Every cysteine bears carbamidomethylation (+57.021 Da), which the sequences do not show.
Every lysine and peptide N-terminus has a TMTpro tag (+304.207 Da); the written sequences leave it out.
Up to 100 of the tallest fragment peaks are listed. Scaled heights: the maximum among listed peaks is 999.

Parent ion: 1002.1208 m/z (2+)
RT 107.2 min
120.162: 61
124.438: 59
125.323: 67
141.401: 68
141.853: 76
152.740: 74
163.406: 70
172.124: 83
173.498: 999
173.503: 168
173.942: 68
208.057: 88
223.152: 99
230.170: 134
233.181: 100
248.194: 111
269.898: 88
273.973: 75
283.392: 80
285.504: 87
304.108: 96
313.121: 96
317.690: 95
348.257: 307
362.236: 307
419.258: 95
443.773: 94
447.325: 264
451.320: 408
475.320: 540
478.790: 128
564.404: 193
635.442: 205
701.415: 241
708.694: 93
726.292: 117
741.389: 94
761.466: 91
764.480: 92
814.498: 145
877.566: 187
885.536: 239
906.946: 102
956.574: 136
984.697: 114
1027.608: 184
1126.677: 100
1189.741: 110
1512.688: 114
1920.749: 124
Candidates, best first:
  GLPEIAAAVLEALK (0.99)
Chemical formula: C80[13C]14H161N17[15N]4O25
Calculated mass: 2002.2324 Da
Error: -2.7 ppm
Cleavages seen: 12 of 13
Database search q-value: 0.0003
Protein match: Probable gluconokinase (Idnk, Q32PY9)
Location: 172-185
Taxon: Rattus norvegicus
Precursor neutral mass: 2002.227 Da
Interpreted peaks: 362.236 [b1+], 447.325 [a2+], 451.320 [y1+], 475.320 [b2+], 564.404 [y2+], 635.442 [y3+], 701.415 [b4+], 764.480 [y4+], 814.498 [b5+], 877.566 [y5+], 885.536 [b6+], 956.574 [b7+], 1027.608 [b8+], 1126.677 [b9+], 1189.741 [y9+]

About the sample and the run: This sample is of Rattus norvegicus origin. Enzyme: trypsin. The fragmentation method was HCD, and the measurements were made on Orbitrap Fusion.